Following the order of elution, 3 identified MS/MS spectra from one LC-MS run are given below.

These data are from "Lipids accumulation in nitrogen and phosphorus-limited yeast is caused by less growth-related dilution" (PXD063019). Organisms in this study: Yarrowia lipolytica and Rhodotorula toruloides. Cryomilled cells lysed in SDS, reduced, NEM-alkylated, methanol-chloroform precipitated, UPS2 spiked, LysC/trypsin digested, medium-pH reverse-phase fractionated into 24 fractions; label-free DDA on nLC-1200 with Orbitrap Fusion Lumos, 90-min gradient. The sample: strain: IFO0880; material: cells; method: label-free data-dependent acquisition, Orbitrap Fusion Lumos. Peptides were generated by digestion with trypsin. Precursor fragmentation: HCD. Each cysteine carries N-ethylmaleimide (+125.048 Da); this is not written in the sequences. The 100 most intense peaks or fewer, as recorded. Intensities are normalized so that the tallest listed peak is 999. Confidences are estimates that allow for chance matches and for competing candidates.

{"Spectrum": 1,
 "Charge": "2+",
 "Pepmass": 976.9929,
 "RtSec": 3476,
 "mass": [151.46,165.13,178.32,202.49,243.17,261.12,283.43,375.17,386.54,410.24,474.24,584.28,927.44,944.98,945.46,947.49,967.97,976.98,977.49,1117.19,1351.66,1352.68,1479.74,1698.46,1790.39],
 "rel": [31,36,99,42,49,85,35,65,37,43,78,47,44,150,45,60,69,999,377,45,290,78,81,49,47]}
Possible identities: {"M[Oxidation]LNVKPTIVQEYENMK": "90%"}
Theoretical neutral mass: 1951.9747 Da
Error: -1.8 ppm
What each peak is: 261.12 -> b2, 375.17 -> b3, 410.24 -> b4-CH4SO, 474.24 -> b4, 1351.66 -> y11, 1479.74 -> y12

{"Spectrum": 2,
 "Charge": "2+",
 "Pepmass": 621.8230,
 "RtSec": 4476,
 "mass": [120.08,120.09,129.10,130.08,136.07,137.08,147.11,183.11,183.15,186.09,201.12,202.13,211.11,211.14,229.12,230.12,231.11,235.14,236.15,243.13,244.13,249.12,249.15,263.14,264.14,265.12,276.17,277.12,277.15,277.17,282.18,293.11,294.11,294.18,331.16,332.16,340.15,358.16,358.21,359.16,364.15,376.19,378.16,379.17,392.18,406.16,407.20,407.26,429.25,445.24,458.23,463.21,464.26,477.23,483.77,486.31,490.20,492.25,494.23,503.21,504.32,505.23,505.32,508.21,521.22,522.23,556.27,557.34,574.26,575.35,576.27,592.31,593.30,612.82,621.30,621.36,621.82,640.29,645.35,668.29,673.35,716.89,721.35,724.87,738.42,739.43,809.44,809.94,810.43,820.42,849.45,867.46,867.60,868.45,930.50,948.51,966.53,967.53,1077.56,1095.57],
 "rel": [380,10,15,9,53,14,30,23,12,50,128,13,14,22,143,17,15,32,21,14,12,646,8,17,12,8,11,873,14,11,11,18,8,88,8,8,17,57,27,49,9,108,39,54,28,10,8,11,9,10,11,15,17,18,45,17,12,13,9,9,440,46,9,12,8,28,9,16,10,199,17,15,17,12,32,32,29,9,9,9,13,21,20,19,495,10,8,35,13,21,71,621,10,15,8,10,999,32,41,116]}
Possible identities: {"FEVEYAPLFK": "99%"}
Theoretical neutral mass: 1241.6332 Da
Error: -1.4 ppm
What each peak is: 120.08 -> immonium F, 129.10 -> y1-H2O, 130.08 -> y1-NH3, 136.07 -> immonium Y, 137.08 -> immonium Y iso1, 147.11 -> y1, 183.15 -> PL-CO internal, 201.12 -> EV-CO internal, 202.13 -> EV-CO internal iso1, 211.11 -> EV-H2O internal, 211.14 -> PL internal, 229.12 -> EV internal, 230.12 -> EV internal iso1, 249.12 -> a2, 265.12 -> EY-CO internal, 276.17 -> y2-H2O, 277.12 -> b2, 282.18 -> APL internal, 293.11 -> EY internal, 294.11 -> EY internal iso1, 294.18 -> y2, 332.16 -> YAP internal, 340.15 -> EVE-H2O internal, 358.16 -> EVE internal, 358.21 -> PLF internal, 364.15 -> EYA internal, 376.19 -> b3, 392.18 -> VEY internal, 407.26 -> y3, 429.25 -> APLF internal, 445.24 -> YAPL internal, 463.21 -> VEYA internal, 477.23 -> a4, 483.77 -> y8++, 486.31 -> y4-H2O, 504.32 -> y4, 505.23 -> b4, 505.32 -> y4 iso1, 521.22 -> EVEY internal, 575.35 -> y5, 612.82 -> p-H2O++, 621.82 -> p++, 668.29 -> b5, 738.42 -> y6, 739.43 -> y6 iso1, 849.45 -> y7-H2O, 867.46 -> y7, 868.45 -> y7 iso1, 948.51 -> y8-H2O, 966.53 -> y8, 967.53 -> y8 iso1, 1077.56 -> y9-H2O, 1095.57 -> y9

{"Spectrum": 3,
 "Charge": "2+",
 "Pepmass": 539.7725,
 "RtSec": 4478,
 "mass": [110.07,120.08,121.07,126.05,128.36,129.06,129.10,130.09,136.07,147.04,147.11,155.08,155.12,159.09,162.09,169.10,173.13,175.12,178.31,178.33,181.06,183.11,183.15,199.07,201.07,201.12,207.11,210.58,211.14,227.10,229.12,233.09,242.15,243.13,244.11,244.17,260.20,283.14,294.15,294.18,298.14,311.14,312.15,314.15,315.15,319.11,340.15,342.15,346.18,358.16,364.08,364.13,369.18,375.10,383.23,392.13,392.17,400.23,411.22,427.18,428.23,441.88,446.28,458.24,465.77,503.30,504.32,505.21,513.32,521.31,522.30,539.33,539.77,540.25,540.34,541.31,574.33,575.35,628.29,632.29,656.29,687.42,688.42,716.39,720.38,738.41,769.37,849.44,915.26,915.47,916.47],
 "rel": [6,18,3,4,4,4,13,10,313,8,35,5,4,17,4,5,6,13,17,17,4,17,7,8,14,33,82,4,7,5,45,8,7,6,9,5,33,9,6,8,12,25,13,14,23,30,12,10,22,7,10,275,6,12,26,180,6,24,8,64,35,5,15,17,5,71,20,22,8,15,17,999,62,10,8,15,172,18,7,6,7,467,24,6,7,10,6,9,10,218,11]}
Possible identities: {"YCLAGWIK": "99%"}
Theoretical neutral mass: 1077.5317 Da
Error: -1.2 ppm
What each peak is: 129.06 -> AG internal, 129.10 -> y1-H2O, 130.09 -> y1-NH3, 136.07 -> immonium Y, 147.11 -> y1, 159.09 -> immonium W, 244.11 -> GW internal, 260.20 -> y2, 314.15 -> CL-CO internal, 315.15 -> AGW internal, 342.15 -> CL internal, 364.13 -> a2, 392.13 -> b2, 428.23 -> LAGW internal, 446.28 -> y3, 458.24 -> y7++, 503.30 -> y4, 505.21 -> b3, 539.77 -> p++, 574.33 -> y5, 687.42 -> y6, 688.42 -> y6 iso1, 915.47 -> y7